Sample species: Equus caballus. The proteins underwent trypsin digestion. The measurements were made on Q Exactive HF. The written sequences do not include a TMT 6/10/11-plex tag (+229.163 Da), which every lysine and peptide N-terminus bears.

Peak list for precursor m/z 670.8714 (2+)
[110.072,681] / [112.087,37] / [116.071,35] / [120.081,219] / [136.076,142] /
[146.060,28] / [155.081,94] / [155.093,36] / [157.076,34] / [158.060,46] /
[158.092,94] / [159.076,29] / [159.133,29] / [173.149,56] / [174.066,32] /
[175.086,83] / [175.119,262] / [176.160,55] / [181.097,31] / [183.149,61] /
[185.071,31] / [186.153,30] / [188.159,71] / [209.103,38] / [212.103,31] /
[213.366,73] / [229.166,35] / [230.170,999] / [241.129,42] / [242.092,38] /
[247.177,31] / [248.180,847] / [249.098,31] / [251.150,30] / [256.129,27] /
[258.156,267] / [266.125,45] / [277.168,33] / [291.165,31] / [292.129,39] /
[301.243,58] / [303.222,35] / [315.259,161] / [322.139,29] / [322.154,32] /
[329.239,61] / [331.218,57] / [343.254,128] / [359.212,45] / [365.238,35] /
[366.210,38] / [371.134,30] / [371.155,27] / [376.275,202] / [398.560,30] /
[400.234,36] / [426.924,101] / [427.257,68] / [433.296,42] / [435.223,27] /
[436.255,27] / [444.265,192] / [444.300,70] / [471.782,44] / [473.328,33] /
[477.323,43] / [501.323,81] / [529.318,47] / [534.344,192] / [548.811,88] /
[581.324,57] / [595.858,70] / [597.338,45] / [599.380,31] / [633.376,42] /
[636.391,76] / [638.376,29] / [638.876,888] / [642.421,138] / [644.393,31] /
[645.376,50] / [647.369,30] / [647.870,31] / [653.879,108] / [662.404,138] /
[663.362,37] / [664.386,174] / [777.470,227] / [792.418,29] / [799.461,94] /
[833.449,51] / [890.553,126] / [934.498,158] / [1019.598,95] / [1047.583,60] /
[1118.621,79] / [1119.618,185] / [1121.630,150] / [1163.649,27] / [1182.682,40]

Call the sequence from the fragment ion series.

The precursor appears at m/z 670.8714 with charge 2+; its neutral mass is 1339.728 Da.

b-ion ladder, read starting at the N-terminus, from a single proton (1.007):
b1 343.254: +342.247 = L/I with the terminal +229.16
b2 444.300: +101.046 = T
b3 501.323: +57.023 = G
b4 664.386: +163.063 = Y
b5 777.470: +113.084 = L/I
b6 890.553: +113.083 = L/I
b7 1019.598: +129.045 = E
Remainder from the last b ion to MH+ minus water: 303.13 = a gap that may be M(+15.99) + R (this step gives no order)

Combined: LTGYLLE<gap 303.13>. These steps give only the mass of each gap. Any L could be I.

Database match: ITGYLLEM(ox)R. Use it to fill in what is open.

M(ox)R accounts for the 303.13 gap (calc. 303.137).
Its calculated mass is 1339.737 Da, and the precursor gives 1339.728.

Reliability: confident
Peaks accounted for: 175.12 [y(1)], 322.15 [y(2)], 343.25 [b(1)], 444.30 [b(2)], 501.32 [b(3)], 664.39 [b(4)], 777.47 [b(5)], 890.55 [b(6)], 1019.60 [b(7)], 158.09 [y(1)-NH3], 258.16 [y(2)-CH4SO], 833.45 [y(7)-CH4SO], 934.50 [y(8)-CH4SO], 315.26 [a(1)], 473.33 [a(3)], 636.39 [a(4)], 638.88 [prec-CH4SO++], 112.09 [Imm-R-NH3], 136.08 [Imm-Y], 230.17 [whole tag]